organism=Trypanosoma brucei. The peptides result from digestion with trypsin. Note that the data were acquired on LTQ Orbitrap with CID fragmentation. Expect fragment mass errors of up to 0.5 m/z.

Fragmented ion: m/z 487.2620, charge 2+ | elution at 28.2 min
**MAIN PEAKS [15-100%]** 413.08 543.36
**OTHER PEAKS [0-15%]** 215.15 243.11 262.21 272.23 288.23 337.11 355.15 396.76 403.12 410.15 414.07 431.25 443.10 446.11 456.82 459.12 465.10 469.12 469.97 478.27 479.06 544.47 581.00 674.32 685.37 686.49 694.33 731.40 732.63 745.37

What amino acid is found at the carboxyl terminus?
Arginine, written R.

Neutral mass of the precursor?
Applying (m/z − 1.00728) × 2 yields 972.509 Da.

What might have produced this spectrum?
#1 ELGMPALSR (99%)

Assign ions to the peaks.
262.21 = y2, 413.08 = b4-H2O, 414.07 = b4-H2O 13C, 431.25 = b4, 478.27 = precursor-H2O++, 543.36 = y5, 544.47 = y5 13C, 694.33 = b7-H2O, 731.40 = y7

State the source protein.
Hydroxymethylglutaryl-CoA synthase (Tb08.11J15.640, Q57YL2), residues 108 to 116.

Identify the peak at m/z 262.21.
The peak at m/z 262.21 is y2: the last 2 residues (SR), charge 1+.